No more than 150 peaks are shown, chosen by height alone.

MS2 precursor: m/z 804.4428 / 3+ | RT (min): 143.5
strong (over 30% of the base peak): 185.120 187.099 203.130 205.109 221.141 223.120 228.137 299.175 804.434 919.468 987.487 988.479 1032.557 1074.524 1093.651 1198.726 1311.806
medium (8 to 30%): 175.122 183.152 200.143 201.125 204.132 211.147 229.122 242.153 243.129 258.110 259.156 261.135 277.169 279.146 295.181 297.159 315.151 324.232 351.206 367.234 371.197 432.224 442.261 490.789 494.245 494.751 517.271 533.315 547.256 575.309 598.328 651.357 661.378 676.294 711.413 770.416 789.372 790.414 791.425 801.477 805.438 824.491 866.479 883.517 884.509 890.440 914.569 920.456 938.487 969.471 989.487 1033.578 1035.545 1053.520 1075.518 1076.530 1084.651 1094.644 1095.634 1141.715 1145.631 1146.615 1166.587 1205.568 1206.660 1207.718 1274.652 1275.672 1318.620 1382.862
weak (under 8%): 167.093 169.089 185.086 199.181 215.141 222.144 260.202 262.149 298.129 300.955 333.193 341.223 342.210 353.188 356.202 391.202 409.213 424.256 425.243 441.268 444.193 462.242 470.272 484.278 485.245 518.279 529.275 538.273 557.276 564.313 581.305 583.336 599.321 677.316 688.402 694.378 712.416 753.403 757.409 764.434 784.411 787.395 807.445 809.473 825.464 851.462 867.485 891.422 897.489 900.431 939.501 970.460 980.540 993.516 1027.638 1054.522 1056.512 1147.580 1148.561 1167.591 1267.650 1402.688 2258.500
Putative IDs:
- GPLFNQILPLLMSPTLEDQER (0.90)
Modifications: none
Chemical formula: C108H175N27O33S
Theoretical neutral mass: 2410.2566 Da
Precursor error: +20.7 ppm
Bond coverage: 14 of 20
Source protein: Splicing factor 3B subunit 1 (SF3B1, O75533)
Observed mass: 2410.307 Da
Residues whose order the peaks leave open: G1-N5, Q6-I7, Q19-E20
Annotated peaks: 175.12: y1+ | 432.22: y3+ | 485.25: y8-H2O++ | 494.25: y8++ | 494.75: y8++ iso1 | 529.28: b5+ | 547.26: y4+ | 676.29: y5+ | 753.40: b7-NH3+ | 770.42: b7+ | 789.37: y6+ | 804.43: p+++ | 866.48: b8-NH3+ | 867.49: b8-NH3+ iso1 | 883.52: b8+ | 890.44: y7+ | 969.47: y8-H2O+ | 970.46: y8-NH3+ | 980.54: b9+ | 987.49: y8+ | 1056.51: y9-H2O+ | 1074.52: y9+ | 1093.65: b10+ | 1205.57: y10+ | 1318.62: y11+

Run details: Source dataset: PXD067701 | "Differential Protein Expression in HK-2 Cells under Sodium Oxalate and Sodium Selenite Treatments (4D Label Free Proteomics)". The sample is from Homo sapiens. Protein digestion was performed with trypsin. MS instrument: Q Exactive | fragmentation: HCD.